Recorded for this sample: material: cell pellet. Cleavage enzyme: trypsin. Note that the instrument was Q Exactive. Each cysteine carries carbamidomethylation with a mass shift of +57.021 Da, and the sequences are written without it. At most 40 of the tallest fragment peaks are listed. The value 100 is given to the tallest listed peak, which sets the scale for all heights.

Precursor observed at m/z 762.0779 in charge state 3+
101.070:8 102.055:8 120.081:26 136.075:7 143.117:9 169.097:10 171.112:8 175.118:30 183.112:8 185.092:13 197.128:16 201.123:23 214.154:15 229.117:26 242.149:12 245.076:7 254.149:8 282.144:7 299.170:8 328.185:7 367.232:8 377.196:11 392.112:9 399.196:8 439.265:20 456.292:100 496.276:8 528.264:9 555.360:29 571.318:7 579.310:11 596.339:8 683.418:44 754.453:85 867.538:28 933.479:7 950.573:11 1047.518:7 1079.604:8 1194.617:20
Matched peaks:
- 175.12: y1 +R
- 456.29: y4 +PAI
- 555.36: y5 +V
- 683.42: y6 +Q
- 754.45: y7 +A
- 867.54: y8 +I
- 242.15: b2 +QL
- 299.17: b3 +G
- 439.27: y4-NH3
- 950.57: y9-CH4SO
- 282.14: b3-NH3
- 496.28: b5-NH3
- 596.34: b6-H2O
- 101.07: a1
- 214.15: a2
- 143.12: LG-CO internal
- 169.10: PA internal
- 171.11: LG internal
- 197.13: VP internal
- 245.08: DE internal
- 392.11: DEM[+15.9949] internal
- 528.26: PTTLD internal
- 102.06: imm(E)
Matches:
  QLGLTTPTTLDEM[+15.9949]IAQVPAIR (very likely)
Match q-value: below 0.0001 | From protein: Multiple sugar transport system substrate-binding protein (HMPREF9195_01391, A0AA87NRL8) | Protein positions: 164-184 | Precursor neutral mass: 2283.212 Da | Order not fixed by the main ion series: Q1-L2, L4-M13, P18-I20
Looks chimeric with: EVVFNSGLLADAMR (2+, m/z 761.39): b2 229.12, b3 328.19, y3 377.20, y9 933.48, y10 1047.52